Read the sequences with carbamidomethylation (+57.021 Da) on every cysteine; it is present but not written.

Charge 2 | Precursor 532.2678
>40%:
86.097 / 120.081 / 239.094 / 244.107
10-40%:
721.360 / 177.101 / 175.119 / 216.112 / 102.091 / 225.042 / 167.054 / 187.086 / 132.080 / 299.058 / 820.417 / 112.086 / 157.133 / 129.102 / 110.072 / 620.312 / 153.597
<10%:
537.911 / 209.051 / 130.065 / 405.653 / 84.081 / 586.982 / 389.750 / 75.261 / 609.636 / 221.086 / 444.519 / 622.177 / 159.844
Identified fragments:
* 175.119 = y1 +R
* 620.312 = y6
* 721.360 = y7 +T
* 244.107 = b2 +GW
* 216.112 = a2
* 112.086 = imm(R-17)
* 120.081 = imm(F)
Sequence: GWVTSGFGPR [very likely, 90%]
Modified residues: none; Chemical formula: C49H70N14O13; Backbone bonds with an ion: 4 of 9; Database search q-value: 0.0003; Protein match: M23ase beta-sheet core domain-containing protein (NITMOv2_4162, A0A0K2GIV0); Position in protein: 214-223; Taxon: Nitrospira moscoviensis; Observed mass: 1062.521 Da; Order taken from the database: G1-W2, S5-P9

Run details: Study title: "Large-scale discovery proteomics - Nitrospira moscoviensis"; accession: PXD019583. The biological source of the sample is Nitrospira moscoviensis. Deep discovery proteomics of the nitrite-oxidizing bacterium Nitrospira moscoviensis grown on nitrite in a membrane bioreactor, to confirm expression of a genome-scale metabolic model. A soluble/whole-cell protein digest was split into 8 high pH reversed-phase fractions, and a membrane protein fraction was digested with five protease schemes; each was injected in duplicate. Conditions of this sample: run type: fraction series; strain: M-1; genome: NZ_CP011801.1; material: cells; medium: NOB mineral salts medium with nitrite; setting: membrane bioreactor, steady state; extract: soluble protein fraction, high pH reversed-phase fractionated; fraction: high pH fraction 7. Proteolytic enzyme: trypsin. Instrument | Q Exactive.